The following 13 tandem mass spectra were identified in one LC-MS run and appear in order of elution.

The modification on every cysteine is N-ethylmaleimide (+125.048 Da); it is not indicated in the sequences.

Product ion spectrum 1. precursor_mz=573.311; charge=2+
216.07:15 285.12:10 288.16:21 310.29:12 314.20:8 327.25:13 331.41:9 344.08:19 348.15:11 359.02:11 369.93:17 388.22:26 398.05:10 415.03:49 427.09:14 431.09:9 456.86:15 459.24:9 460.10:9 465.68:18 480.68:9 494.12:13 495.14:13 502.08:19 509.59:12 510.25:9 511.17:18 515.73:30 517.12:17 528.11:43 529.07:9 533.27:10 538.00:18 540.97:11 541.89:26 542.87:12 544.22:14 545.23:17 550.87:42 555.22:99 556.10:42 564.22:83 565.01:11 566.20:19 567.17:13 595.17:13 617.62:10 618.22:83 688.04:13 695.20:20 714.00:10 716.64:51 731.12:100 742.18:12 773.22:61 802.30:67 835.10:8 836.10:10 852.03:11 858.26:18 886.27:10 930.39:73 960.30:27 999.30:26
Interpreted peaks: 216.07: b2, 344.08: b3, 388.22: y4, 398.05: b4-NH3, 415.03: b4, 465.68: y9(2+), 517.12: y5, 528.11: b5, 529.07: b5+i, 564.22: parent-H2O(2+), 618.22: y6, 731.12: y7, 802.30: y8, 886.27: b9, 930.39: y9, 999.30: b10
Rank 1: TNQAITEGAIK
Confidence: very strong, 99%
Modifications: none
Monoisotopic mass: 1144.6088 Da
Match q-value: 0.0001

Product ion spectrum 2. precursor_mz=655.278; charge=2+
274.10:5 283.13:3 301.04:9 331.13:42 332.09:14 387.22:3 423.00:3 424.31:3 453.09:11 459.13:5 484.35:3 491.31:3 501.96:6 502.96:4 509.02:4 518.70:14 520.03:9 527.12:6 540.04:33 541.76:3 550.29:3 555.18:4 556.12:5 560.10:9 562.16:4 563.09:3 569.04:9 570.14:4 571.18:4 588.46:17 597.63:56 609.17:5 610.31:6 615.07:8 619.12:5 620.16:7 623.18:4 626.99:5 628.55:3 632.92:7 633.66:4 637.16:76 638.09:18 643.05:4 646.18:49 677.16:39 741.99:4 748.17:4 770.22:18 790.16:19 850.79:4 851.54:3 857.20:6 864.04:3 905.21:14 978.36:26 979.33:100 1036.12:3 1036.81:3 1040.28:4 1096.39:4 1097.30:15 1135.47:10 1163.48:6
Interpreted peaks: 274.10: b3, 453.09: y3, 501.96: b5-H2O, 518.70: y8(2+), 520.03: b5, 540.04: y4, 560.10: y9-H2O(2+), 569.04: y9(2+), 597.63: y10(2+), 615.07: b6-H2O, 646.18: parent-H2O(2+), 677.16: y5, 770.22: b7, 790.16: y6, 857.20: b8, 905.21: y7, 1135.47: b10
Rank 1: DGTMDLHSYDR
Confidence: very strong, 99%
Modifications: none
Monoisotopic mass: 1308.5405 Da
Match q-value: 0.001

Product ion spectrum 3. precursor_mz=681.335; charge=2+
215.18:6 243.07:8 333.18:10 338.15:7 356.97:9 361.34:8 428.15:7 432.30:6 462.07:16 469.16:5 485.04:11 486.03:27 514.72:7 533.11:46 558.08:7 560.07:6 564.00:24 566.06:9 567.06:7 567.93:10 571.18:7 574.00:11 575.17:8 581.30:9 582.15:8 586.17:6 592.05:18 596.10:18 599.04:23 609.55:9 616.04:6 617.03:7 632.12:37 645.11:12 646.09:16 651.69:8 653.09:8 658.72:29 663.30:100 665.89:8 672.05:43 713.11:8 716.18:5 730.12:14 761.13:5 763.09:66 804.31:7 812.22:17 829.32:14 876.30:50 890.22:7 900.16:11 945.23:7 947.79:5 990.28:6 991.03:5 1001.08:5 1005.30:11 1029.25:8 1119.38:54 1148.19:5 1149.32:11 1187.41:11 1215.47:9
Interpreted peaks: 243.07: b2, 333.18: y3, 356.97: b3, 462.07: y4, 469.16: b4-NH3, 486.03: b4, 533.11: y5, 560.07: y10(2+), 571.18: a5, 599.04: b5, 632.12: y6, 672.05: parent-H2O(2+), 713.11: b6-NH3, 730.12: b6, 763.09: y7, 812.22: b7-NH3, 829.32: b7, 876.30: y8, 900.16: b8, 1005.30: y9, 1029.25: b9, 1119.38: y10, 1187.41: a11, 1215.47: b11
Rank 1: IENELMVAEGEK
Confidence: very strong, 99%
Modifications: none
Monoisotopic mass: 1360.6544 Da
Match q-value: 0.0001

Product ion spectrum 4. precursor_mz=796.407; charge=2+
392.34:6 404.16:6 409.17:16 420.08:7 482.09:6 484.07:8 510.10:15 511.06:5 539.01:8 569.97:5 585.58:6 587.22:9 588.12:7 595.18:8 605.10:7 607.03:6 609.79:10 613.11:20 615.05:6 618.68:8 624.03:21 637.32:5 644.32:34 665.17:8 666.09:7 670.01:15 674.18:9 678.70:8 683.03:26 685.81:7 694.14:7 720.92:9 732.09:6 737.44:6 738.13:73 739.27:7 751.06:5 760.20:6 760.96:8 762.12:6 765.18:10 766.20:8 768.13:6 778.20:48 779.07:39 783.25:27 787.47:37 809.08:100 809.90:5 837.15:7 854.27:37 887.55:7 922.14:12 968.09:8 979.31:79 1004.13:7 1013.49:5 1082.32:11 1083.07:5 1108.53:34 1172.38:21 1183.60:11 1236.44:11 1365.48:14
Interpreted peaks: 409.17: y3, 484.07: b4, 510.10: y4, 511.06: y4+i, 595.18: b5-H2O, 607.03: y5-NH3, 609.79: y11-H2O(2+), 613.11: b5, 618.68: y11(2+), 624.03: y5, 674.18: y12-H2O(2+), 683.03: y12(2+), 738.13: y6, 739.27: y6+i, 765.18: b7-H2O, 783.25: b7, 787.47: parent-H2O(2+), 809.08: y7, 809.90: y7+i, 854.27: b8, 979.31: y9, 1082.32: b10, 1108.53: y10, 1236.44: y11, 1365.48: y12
Rank 1: IIEQEGLANNTSFR
Confidence: very strong, 99%
Modifications: none
Monoisotopic mass: 1590.8002 Da
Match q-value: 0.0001

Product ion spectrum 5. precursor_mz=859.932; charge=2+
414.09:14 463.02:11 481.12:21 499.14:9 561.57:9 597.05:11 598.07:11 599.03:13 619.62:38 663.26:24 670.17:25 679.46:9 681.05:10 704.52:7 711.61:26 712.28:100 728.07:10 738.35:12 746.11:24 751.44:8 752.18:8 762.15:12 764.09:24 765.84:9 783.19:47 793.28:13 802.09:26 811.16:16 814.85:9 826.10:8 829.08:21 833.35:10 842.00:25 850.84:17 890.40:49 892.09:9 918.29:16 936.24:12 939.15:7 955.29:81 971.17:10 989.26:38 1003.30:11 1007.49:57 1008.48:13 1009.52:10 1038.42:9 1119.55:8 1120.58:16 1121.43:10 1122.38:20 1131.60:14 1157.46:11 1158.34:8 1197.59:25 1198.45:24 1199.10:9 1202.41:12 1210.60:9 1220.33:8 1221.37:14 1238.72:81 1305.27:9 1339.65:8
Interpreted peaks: 414.09: y4, 463.02: b4-H2O, 481.12: b4, 619.62: y13(2+), 712.28: y7, 746.11: b7-H2O, 764.09: b7, 783.19: y8, 850.84: parent-H2O(2+), 918.29: b9-H2O, 936.24: b9, 955.29: y10, 989.26: b10-H2O, 1007.49: b10, 1008.48: b10+i, 1220.33: y13-H2O, 1238.72: y13, 1305.27: b13, 1339.65: y14
Rank 1: SEYTPSVTAAPSNPGLK
Confidence: strong, 90%
Modifications: none
Monoisotopic mass: 1717.8523 Da
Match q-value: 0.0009

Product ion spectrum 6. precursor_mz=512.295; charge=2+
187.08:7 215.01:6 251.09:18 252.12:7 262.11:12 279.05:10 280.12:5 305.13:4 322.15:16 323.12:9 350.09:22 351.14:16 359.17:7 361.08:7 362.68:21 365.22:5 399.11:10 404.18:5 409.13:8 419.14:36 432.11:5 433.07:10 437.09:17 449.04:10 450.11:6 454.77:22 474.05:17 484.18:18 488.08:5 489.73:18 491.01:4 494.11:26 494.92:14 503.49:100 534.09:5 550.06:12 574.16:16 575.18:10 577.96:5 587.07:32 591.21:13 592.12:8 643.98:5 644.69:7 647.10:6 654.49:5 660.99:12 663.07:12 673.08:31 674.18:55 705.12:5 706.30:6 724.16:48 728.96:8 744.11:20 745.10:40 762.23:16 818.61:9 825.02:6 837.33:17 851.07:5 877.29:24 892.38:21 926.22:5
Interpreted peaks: 361.08: y3, 362.68: y6(2+), 419.14: y7(2+), 437.09: b4, 454.77: y8(2+), 474.05: y4, 503.49: parent-H2O(2+), 550.06: b5, 587.07: y5, 663.07: b6, 706.30: y6-H2O, 724.16: y6, 762.23: b7, 837.33: y7, 877.29: b8
Rank 1: DALHLLVDK
Confidence: very strong, 99%
Modifications: none
Monoisotopic mass: 1022.5760 Da
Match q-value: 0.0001

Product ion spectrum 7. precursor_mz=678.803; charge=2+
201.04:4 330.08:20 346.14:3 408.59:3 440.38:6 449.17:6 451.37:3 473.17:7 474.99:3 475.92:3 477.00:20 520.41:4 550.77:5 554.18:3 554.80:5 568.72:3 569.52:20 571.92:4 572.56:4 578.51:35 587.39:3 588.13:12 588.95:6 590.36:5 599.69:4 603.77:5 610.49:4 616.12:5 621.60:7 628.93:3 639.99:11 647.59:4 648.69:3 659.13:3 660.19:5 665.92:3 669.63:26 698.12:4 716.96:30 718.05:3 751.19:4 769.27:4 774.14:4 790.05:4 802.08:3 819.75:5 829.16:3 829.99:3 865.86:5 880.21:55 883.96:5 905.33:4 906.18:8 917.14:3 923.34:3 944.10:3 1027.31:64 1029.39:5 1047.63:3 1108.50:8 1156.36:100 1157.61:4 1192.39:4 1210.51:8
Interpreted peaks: 201.04: b2, 330.08: b3, 449.17: a4, 473.17: y3, 477.00: b4, 569.52: y8-H2O(2+), 578.51: y8(2+), 588.13: y4, 588.95: y4+i, 639.99: b5, 669.63: parent-H2O(2+), 751.19: b6-H2O, 769.27: b6, 880.21: y6, 1027.31: y7, 1029.39: b8-H2O, 1156.36: y8, 1192.39: b9-H2O, 1210.51: b9
Rank 1: SIEFYEDYYK
Confidence: very strong, 99%
Modifications: none
Monoisotopic mass: 1355.5921 Da
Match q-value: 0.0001

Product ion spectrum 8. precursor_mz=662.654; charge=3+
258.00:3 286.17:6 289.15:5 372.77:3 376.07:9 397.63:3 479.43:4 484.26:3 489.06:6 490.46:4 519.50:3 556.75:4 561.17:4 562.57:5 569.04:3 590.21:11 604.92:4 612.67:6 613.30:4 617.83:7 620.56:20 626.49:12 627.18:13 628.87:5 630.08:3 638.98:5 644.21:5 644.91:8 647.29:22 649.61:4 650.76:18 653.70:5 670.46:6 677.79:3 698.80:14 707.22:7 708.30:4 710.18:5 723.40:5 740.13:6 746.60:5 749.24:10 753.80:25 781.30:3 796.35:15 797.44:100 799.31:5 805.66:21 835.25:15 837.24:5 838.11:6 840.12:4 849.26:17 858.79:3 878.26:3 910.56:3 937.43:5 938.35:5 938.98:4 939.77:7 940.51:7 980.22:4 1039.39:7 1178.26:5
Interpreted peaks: 289.15: y2, 376.07: y3, 489.06: y4, 590.21: y5, 620.56: b11(2+), 647.29: y6, 670.46: b12(2+), 698.80: b13(2+), 723.40: b6, 749.24: b14(2+), 753.80: y14-H2O(2+), 805.66: b15(2+), 849.26: b16(2+)
Rank 1: NHPINFADAMEVGTLSNR
Confidence: very strong, 99%
Modifications: none
Monoisotopic mass: 1984.9425 Da
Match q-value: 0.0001

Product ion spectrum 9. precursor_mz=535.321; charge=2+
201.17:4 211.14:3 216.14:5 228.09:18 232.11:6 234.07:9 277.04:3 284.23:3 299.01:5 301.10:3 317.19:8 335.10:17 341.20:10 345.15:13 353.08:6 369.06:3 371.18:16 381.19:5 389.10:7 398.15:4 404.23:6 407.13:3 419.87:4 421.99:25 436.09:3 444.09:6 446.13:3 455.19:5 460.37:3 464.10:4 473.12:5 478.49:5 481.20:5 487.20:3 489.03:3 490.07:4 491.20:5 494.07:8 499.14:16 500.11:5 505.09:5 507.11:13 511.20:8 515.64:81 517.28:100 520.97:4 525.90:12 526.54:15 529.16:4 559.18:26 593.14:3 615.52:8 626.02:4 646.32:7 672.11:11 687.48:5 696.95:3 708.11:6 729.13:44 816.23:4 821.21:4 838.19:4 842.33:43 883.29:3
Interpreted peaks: 228.09: b2, 232.11: y2, 341.20: b3, 345.15: y3, 381.19: b4-NH3, 398.15: b4, 421.99: y8(2+), 444.09: y4, 494.07: b5-NH3, 511.20: b5, 559.18: y5, 672.11: y6, 729.13: y7, 842.33: y8
Rank 1: INLGLDVLGR
Confidence: very strong, 99%
Modifications: none
Monoisotopic mass: 1068.6291 Da
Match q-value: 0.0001

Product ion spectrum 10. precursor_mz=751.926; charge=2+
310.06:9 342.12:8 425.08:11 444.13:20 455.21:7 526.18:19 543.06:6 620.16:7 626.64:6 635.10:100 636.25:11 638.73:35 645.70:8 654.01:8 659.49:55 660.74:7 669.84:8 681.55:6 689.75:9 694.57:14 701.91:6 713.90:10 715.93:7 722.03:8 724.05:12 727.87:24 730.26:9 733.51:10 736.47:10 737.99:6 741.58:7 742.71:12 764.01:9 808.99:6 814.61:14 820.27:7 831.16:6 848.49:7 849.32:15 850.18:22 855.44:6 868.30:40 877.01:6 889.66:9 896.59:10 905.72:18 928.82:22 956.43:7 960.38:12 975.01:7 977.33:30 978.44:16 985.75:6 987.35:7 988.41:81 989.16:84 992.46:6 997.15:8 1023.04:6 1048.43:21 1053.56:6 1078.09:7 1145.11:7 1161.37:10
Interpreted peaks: 310.06: y2, 342.12: b3, 425.08: y3, 455.21: b4, 526.18: b5, 635.10: y5, 645.70: y11(2+), 730.26: y6-H2O, 742.71: parent-H2O(2+), 849.32: y7, 868.30: b8, 960.38: y8-NH3, 977.33: y8, 978.44: y8+i, 1048.43: y9, 1161.37: y10
Rank 1: VLELAQTLPLDYK
Confidence: very strong, 99%
Modifications: none
Monoisotopic mass: 1501.8392 Da
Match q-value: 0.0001

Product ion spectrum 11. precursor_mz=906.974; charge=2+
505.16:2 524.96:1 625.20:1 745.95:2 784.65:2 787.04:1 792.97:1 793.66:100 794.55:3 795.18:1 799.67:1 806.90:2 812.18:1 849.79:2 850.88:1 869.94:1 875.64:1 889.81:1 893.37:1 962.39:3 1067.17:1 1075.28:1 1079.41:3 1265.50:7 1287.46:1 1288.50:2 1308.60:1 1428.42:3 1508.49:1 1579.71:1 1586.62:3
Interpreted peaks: 505.16: y5, 784.65: y14-H2O(2+), 793.66: y14(2+), 962.39: y9, 1579.71: b14, 1586.62: y14
Rank 1: LIPACDISEQISLASK
Confidence: very strong, 99%
Modifications: only the fixed ones
Monoisotopic mass: 1811.9339 Da
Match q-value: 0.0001

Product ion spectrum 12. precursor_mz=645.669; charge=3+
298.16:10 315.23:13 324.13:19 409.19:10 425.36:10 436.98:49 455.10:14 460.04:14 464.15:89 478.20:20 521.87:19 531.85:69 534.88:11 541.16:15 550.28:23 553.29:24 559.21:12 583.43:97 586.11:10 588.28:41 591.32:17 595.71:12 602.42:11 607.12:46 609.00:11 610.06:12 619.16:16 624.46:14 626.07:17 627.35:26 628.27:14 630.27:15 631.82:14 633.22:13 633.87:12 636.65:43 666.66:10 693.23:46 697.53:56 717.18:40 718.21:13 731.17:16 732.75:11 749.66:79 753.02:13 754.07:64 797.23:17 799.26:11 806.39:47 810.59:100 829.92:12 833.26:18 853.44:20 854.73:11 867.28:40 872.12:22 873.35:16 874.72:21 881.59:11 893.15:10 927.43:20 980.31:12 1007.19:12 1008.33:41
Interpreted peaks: 324.13: b3, 425.36: y3, 436.98: b4, 464.15: y7(2+), 521.87: y8(2+), 550.28: b5, 553.29: b10(2+), 588.28: y4, 610.06: b11(2+), 633.22: b6-H2O, 693.23: y11(2+), 717.18: y5, 718.21: y5+i, 749.66: y12(2+), 806.39: y13(2+), 927.43: y7, 1008.33: b9
Rank 1: DAHIITLEDPLEYLHR
Confidence: very strong, 99%
Modifications: none
Monoisotopic mass: 1933.9898 Da
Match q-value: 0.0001

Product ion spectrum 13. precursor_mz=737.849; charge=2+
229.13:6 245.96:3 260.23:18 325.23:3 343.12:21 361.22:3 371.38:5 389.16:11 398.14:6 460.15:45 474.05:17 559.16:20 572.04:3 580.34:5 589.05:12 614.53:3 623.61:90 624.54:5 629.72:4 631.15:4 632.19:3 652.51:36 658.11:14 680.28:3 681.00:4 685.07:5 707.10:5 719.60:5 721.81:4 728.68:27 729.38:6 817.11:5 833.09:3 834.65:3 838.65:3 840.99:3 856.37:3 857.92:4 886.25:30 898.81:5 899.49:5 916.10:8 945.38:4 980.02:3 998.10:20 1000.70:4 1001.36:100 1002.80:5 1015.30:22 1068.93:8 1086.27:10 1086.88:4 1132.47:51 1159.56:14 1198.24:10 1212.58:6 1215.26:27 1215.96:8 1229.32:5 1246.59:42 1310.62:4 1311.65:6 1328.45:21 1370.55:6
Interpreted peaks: 229.13: b2, 260.23: y2, 343.12: b3, 389.16: y3, 460.15: y4, 474.05: b4, 559.16: y5, 572.04: b5-NH3, 589.05: b5, 623.61: y10(2+), 658.11: y6, 680.28: y11(2+), 728.68: parent-H2O(2+), 817.11: b6, 886.25: y7, 916.10: b7, 998.10: b8-NH3, 1001.36: y8, 1015.30: b8, 1086.27: b9, 1132.47: y9, 1198.24: b10-NH3, 1215.26: b10, 1246.59: y10, 1310.62: b11-H2O, 1328.45: b11
Rank 1: DLNMDCVVAEIK
Confidence: very strong, 99%
Modifications: only the fixed ones
Monoisotopic mass: 1473.6844 Da
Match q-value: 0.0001

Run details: Digestion was done with trypsin. The spectra come from Orbitrap Fusion Lumos, and fragmentation was by CID. Fragment masses are of low resolution, good to about 0.5 m/z.